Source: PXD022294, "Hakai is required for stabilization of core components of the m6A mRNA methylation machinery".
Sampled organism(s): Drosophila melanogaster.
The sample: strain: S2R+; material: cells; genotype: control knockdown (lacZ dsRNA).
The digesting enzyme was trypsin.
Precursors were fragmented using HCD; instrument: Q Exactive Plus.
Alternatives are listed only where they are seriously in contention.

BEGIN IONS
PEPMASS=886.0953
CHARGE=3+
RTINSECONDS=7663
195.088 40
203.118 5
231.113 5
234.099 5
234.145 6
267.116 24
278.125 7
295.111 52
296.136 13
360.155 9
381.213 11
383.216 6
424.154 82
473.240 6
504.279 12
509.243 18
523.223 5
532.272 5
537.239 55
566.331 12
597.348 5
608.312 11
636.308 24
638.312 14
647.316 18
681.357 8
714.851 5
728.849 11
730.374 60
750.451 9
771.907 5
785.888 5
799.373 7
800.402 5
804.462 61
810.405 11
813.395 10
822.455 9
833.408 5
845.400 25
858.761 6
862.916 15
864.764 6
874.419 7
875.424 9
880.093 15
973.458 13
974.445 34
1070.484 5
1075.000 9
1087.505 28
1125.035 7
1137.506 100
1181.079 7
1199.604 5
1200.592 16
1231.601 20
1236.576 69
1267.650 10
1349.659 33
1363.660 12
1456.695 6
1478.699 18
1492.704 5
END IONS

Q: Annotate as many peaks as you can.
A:
ion	m/z
y2	234.145
y3	381.213
y5	566.331
y6	681.357
y7	810.405
y8	973.458
y9	1087.505
y10	1200.592
y11	1363.660
y12	1492.704
y18²⁺	1075.000
y20²⁺	1181.079
y21²⁺	1231.601
b2	195.088
b3	296.136
b10²⁺	532.272
b12²⁺	647.316
b13	1456.695
b13²⁺	728.849
y9-NH3	1070.484
y21-CH4SO²⁺	1199.604
b3-H2O	278.125
b12-H2O²⁺	638.312
b15-H2O²⁺	833.408
parent-CH4SO³⁺	864.764
parent-H2O³⁺	880.093

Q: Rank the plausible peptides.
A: GHTLVSHIM[Oxidation]ATEYLNYEDGKFSK
Probability correct: 0.99
Probably co-isolated: M[Oxidation]FEIVYEDPETQQK, 2+, precursor 886.90. Ions: b2 295.111, b3 424.154, y4 504.279, b4 537.239, b5 636.308, y6 730.374, b6 799.373, y7 845.400, y8 974.445, y9 1137.506, y10 1236.576, y11 1349.659, y12 1478.699